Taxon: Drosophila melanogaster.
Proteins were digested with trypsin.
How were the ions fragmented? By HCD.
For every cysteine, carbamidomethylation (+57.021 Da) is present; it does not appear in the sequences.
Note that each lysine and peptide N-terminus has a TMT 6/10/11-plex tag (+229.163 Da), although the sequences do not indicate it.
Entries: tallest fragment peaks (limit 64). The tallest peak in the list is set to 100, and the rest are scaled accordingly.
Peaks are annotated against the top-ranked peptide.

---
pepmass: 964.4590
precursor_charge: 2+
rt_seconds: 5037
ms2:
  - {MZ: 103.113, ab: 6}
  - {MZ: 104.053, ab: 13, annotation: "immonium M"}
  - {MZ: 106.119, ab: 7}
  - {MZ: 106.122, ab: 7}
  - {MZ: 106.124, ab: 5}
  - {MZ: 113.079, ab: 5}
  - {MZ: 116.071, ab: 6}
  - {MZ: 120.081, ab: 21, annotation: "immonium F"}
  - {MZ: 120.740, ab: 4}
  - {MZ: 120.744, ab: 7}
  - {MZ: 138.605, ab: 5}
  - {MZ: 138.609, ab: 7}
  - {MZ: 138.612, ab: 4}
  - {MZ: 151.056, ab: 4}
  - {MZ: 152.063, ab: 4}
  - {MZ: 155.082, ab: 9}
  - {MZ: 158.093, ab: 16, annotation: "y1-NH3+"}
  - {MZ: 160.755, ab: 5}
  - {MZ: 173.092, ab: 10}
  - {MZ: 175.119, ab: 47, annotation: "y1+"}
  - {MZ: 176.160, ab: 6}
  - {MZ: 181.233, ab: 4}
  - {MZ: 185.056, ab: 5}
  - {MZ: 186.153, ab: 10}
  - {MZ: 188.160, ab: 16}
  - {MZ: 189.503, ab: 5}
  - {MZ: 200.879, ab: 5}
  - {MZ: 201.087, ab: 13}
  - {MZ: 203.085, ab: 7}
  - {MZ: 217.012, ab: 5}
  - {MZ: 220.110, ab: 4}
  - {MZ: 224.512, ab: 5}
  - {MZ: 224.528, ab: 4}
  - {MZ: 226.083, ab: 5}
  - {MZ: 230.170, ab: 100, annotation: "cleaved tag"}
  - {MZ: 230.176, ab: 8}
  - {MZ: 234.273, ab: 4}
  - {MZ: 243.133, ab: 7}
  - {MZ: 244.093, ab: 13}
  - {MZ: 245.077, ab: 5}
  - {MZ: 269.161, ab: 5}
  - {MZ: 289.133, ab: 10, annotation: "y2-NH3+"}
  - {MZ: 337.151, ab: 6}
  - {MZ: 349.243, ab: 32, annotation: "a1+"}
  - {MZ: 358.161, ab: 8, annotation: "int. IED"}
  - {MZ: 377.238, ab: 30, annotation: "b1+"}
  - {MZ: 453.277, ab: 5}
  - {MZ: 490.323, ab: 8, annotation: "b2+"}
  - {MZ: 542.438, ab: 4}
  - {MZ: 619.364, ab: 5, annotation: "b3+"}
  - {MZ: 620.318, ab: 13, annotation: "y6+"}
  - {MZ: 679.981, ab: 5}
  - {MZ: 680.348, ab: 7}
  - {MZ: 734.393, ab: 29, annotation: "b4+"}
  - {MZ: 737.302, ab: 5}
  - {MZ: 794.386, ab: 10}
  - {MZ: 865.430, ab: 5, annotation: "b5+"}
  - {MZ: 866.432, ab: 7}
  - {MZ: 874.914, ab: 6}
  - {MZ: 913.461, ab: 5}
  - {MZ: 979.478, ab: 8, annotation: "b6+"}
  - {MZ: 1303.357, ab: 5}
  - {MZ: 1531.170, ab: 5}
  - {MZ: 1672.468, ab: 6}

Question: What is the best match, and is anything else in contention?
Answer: FIEDMNEAEAATAMR
How sure: 0.99
Lower-ranked matches: none close

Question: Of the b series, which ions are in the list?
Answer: b1, b2, b3, b4, b5 and b6.

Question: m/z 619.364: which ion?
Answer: The signal at m/z 619.364 is annotated b3+: the first 3 residues (FIE), charge 1+.